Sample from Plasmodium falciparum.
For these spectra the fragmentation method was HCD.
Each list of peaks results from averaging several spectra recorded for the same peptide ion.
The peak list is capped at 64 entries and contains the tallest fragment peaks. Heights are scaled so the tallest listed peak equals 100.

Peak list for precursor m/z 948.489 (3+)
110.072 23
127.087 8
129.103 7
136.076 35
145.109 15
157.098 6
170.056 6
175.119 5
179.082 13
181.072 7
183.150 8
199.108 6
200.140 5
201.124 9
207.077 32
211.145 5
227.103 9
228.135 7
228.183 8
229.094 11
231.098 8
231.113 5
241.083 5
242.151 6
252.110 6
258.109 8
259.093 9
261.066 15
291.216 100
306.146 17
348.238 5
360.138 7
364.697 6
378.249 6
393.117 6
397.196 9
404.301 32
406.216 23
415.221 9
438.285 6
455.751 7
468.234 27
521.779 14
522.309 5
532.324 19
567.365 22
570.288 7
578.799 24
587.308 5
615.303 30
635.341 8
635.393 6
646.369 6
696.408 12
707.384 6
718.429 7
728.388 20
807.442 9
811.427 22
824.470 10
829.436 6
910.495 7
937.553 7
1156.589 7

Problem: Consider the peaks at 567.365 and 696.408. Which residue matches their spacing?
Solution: With a residue mass of 129.043, glutamate (E) matches the gap of 129.043.

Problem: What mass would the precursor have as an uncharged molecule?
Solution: 2842.445 Da, where the mass equals 3 times (m/z − 1.00728).

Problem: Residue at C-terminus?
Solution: Lysine, i.e. K.

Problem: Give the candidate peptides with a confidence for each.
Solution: [iTRAQ4plex]-DHAFLTVNNIFTEEMIQEYIK[iTRAQ4plex]
Probability correct: 0.99

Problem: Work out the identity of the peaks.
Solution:
  110.072 imm(H)
  136.076 imm(Y)
  145.109 intact tag
  200.140 internal NI-CO
  201.124 internal TV
  228.135 internal NI
  229.094 internal NN
  231.098 internal TE
  241.083 internal EE-H2O
  242.151 internal IQ
  258.109 internal QE
  259.093 internal EE
  291.216 y1
  360.138 internal TEE
  364.697 b5^2+
  397.196 b2
  404.301 y2
  406.216 b6-H2O^2+
  415.221 b6^2+
  455.751 b7-H2O^2+
  468.234 b3
  521.779 b8^2+
  567.365 y3
  570.288 b9-NH3^2+
  578.799 b9^2+
  587.308 a4
  615.303 b4
  635.341 b10^2+
  696.408 y4
  728.388 b5
  807.442 y5-NH3
  811.427 b6-H2O
  824.470 y5
  829.436 b6
  910.495 b7-H2O
  937.553 y6
  1156.589 b9

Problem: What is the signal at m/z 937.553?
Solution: That peak, m/z 937.553, is y6: the last 6 residues (IQEYIK), charge 1+.